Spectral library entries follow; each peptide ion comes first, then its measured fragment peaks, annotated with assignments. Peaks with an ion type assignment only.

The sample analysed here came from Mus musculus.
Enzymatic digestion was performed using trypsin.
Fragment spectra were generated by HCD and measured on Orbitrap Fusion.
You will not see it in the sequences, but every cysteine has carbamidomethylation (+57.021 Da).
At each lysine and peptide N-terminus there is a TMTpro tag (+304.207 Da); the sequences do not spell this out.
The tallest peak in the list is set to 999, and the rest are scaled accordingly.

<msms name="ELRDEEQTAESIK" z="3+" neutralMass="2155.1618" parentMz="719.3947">
<Mz>451.321 753.373 796.893 651.437 688.856 861.964 434.258 713.392 851.517 644.826 1592.765 1505.750 409.740 780.483 538.782 564.405 653.335 787.885 1076.551</Mz>
<relInt>999 564 548 412 397 354 350 294 281 255 254 250 243 230 229 226 214 210 168</relInt>
<label>"y1" "b10²⁺" "b11²⁺" "y3" "b9²⁺" "y12²⁺" "b1" "parent-H2O³⁺" "y5" "b8-NH3²⁺" "b11" "b10" "b4²⁺" "y4" "b6²⁺" "y2" "b8²⁺" "b11-H2O²⁺" "b6"</label>
</msms>
Match probability: 99%

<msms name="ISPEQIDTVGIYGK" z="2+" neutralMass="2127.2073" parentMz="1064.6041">
<Mz>418.300 671.407 508.343 305.216 505.333 841.515 451.321 1041.627 390.305 859.488 972.575 1344.741 1087.599 940.585</Mz>
<relInt>999 653 631 626 594 576 485 314 306 256 203 194 192 157</relInt>
<label>"b1" "y3" "y2" "tag ion" "b2" "y5" "y1" "y7" "a1" "b5" "b6" "b10" "b7" "y6"</label>
</msms>
Match probability: 90%

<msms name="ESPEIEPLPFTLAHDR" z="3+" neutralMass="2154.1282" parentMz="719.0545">
<Mz>956.497 747.387 989.515 1166.634 521.292 860.471 859.445 712.376 478.753 434.258 175.119 120.081 305.216 498.244 1069.578 832.476 961.522 102.055 939.469 611.325</Mz>
<relInt>999 934 474 459 312 206 190 186 170 168 166 134 119 113 87 86 85 83 74 72</relInt>
<label>"y8" "b4" "b6" "y10" "b2" "b5" "y7" "y6" "y8²⁺" "b1" "y1" "F immonium" "tag ion" "y4" "y9" "a5" "a6" "E immonium" "y8-NH3" "y5"</label>
</msms>
Match probability: 90%

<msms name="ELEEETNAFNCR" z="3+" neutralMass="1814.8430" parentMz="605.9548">
<Mz>676.385 434.259 547.343 596.263 805.429 102.055 667.300 781.343 449.194 934.471 882.392 241.082 175.119 305.215 432.167 120.081 519.348 764.317 335.150 648.391 259.093 406.264 318.124 1011.432</Mz>
<relInt>999 970 865 811 703 638 600 516 450 304 289 275 236 182 170 146 143 141 141 132 126 125 125 116</relInt>
<label>"b3" "b1" "b2" "y4" "b4" "E immonium" "y5" "y6" "y3" "b5" "y7" "int. EE-H2O" "y1" "tag ion" "y3-NH3" "F immonium" "a2" "y6-NH3" "y2" "a3" "int. EE" "a1" "y2-NH3" "y8"</label>
</msms>
Match probability: 99%